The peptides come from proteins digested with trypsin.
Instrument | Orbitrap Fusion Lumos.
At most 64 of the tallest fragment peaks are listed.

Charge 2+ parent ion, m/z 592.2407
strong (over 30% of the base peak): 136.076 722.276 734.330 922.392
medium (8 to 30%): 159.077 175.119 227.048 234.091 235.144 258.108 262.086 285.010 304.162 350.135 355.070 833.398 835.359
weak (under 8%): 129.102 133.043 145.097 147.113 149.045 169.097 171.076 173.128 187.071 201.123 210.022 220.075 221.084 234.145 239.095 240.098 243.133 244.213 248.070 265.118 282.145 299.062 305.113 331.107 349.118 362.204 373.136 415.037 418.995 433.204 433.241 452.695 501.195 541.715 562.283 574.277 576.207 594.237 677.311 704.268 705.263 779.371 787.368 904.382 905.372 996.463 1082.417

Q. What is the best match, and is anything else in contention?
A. TC(cam)SLEC(cam)EER
Chance of being right: 99%

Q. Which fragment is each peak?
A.
* 922.392 = y7
* 722.276 = y5
* 835.359 = y6
* 262.086 = b2
* 234.091 = a2
* 175.119 = y1
* 304.162 = y2
* 349.118 = b3
* 331.107 = b3-H2O
* 1082.417 = y8
* 704.268 = y5-H2O
* 133.043 = Imm-C(cam)
* 173.128 = internal SL-CO
* 433.204 = y3
* 905.372 = y7-NH3
* 904.382 = y7-H2O
* 541.715 = y8(2+)
* 248.070 = internal C(cam)S
* 220.075 = internal C(cam)S-CO
* 452.695 = y7-H2O(2+)
* 576.207 = y4-NH3
* 201.123 = internal SL
* 243.133 = internal LE
Probably co-isolated: DAYVGDEAQSK/2 at m/z 591.77, with y1 147.113, b2 187.071, y2 234.145, b3 350.135, y3 362.204, y4 433.241, y5 562.283, y6 677.311, y7 734.330, y8 833.398, y9 996.463